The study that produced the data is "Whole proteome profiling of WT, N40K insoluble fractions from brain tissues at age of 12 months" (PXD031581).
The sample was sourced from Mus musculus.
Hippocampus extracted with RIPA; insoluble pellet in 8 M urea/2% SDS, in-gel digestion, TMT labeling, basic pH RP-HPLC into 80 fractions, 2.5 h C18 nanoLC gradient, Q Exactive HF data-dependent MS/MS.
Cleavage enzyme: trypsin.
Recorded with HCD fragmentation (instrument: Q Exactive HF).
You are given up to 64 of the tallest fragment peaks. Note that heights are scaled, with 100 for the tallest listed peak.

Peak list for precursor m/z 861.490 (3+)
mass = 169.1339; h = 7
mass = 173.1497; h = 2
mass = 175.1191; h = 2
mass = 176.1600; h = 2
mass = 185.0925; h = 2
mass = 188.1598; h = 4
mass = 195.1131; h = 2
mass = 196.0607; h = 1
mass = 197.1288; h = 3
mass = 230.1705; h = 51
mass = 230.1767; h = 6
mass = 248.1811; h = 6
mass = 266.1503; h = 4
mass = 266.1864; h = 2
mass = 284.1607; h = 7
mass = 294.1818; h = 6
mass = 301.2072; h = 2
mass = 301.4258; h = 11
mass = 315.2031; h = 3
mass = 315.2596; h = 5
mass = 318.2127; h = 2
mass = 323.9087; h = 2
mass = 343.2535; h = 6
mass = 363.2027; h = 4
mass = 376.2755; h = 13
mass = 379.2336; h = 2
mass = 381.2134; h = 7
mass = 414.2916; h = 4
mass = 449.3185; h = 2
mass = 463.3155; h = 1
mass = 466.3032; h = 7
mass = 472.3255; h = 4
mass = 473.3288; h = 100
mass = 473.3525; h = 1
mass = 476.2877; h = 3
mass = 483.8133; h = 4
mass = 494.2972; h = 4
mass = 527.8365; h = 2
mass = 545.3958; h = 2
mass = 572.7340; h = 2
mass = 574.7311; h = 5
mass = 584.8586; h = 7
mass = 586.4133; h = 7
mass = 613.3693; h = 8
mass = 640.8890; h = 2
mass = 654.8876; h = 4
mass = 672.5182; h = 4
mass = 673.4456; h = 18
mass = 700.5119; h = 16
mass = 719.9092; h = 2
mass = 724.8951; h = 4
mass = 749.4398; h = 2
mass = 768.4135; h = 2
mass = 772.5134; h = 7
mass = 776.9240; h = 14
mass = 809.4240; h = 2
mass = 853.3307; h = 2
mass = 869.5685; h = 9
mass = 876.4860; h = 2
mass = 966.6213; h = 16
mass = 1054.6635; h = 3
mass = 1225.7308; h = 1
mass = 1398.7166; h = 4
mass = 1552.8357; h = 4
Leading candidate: (+229.16)-LK(+229.16)PQENGM(+15.99)EDPPVSLPK(+229.16) (99%)
Theoretical neutral mass: 2581.4394 Da
Share of listed intensity explained: 73%
Cleavages seen: 13 of 16
Taxon: Mus musculus
Measured neutral mass: 2581.448 Da
Order not fixed by the main ion series: P3-Q4, M8-D10
Labelled peaks: 473.3288 (y2) | 230.1705 (tag ion) | 673.4456 (y4) | 700.5119 (b2) | 966.6213 (y7) | 376.2755 (y1) | 869.5685 (y6) | 613.3693 (b7++) | 586.4133 (y3) | 772.5134 (y5) | 169.1339 (int. PV-CO) | 381.2134 (int. PPVS) | 584.8586 (b6++) | 284.1607 (int. PVS) | 294.1818 (int. PPV) | 343.2535 (b1) | 315.2596 (a1) | 1552.8357 (b10-CH4SO) | 266.1503 (int. PVS-H2O) | 494.2972 (int. PPVSL) | 672.5182 (a2) | 483.8133 (y7++) | 197.1288 (int. PV) | 1054.6635 (b5) | 195.1131 (int. PP) | 527.8365 (b5++) | 1225.7308 (b7) | 463.3155 (b4++)